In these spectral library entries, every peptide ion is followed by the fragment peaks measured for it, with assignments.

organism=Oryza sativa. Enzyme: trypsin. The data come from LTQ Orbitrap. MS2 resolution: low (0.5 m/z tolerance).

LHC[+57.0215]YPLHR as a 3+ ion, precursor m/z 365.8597
110.20	5	imm(H)
129.10	9	?
175.04	6	?
234.23	10	?
251.08	45	b_2
252.09	8	?
259.84	6	?
261.93	11	y_4²⁺
273.79	12	?
282.96	5	?
290.82	6	?
295.63	7	?
296.34	9	?
298.81	8	?
301.22	9	?
312.19	38	y_2
320.54	7	?
321.42	7	?
322.37	22	?
324.25	10	?
328.29	100	y_7³⁺
329.52	12	?
330.51	10	?
332.72	5	?
334.99	8	?
336.01	29	b_5²⁺
336.83	8	?
338.11	10	?
339.19	5	?
341.40	5	?
343.50	11	y_5²⁺
344.48	13	?
346.85	15	?
347.97	25	?
350.14	6	?
353.27	16	?
354.33	51	?
356.29	23	?
356.98	63	?
359.14	52	?
360.14	7	?
388.34	7	?
392.79	8	b_6²⁺
394.67	5	?
409.35	6	?
410.50	9	?
412.57	6	?
414.54	18	?
423.28	65	y_6²⁺
425.27	13	y_3
431.48	14	?
432.65	11	?
437.53	5	?
439.17	15	?
454.23	6	?
461.16	8	b_7²⁺
464.98	5	?
468.40	6	?
473.78	8	?
491.76	40	y_7²⁺
492.43	12	?
522.39	38	y_4
558.28	7	?
574.11	16	b_4
Conf.: secure, 99%